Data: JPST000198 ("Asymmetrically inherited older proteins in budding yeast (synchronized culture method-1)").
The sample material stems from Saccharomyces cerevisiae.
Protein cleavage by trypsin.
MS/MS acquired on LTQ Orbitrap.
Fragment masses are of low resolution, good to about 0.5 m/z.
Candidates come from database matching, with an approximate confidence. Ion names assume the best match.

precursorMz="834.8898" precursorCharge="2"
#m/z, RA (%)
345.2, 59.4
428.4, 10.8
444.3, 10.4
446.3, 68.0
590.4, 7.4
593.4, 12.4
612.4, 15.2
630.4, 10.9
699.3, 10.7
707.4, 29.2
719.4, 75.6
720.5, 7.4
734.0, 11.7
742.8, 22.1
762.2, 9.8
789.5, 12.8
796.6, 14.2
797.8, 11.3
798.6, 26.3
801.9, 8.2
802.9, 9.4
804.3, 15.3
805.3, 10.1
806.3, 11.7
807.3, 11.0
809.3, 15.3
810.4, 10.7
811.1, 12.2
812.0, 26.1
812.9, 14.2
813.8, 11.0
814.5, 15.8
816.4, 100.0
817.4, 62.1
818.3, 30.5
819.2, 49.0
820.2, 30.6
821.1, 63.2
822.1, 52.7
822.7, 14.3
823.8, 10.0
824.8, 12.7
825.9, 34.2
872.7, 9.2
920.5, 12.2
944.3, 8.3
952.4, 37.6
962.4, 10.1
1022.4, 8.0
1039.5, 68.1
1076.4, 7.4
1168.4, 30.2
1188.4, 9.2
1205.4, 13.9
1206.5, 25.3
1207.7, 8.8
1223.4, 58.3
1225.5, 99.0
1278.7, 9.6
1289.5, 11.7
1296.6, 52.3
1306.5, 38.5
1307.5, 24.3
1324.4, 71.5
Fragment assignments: 345.2 is y3, 444.3 is b5, 446.3 is y4, 593.4 is y5, 630.4 is b7, 699.3 is b8-H2O, 707.4 is y6, 742.8 is y14++, 825.9 is precursor-H2O++, 952.4 is y8, 962.4 is b10, 1022.4 is y9-NH3, 1039.5 is y9, 1076.4 is b11, 1168.4 is y10, 1206.5 is b12-NH3, 1207.7 is b12-NH3 isotope, 1223.4 is b12, 1225.5 is y11, 1296.6 is y12, 1324.4 is b13
Peptide matches: {"ALGMAGESNMNFTPTK": 0.99}
PTMs: none
Chemical formula: C70H113N19O24S2
Observed mass: 1667.765 Da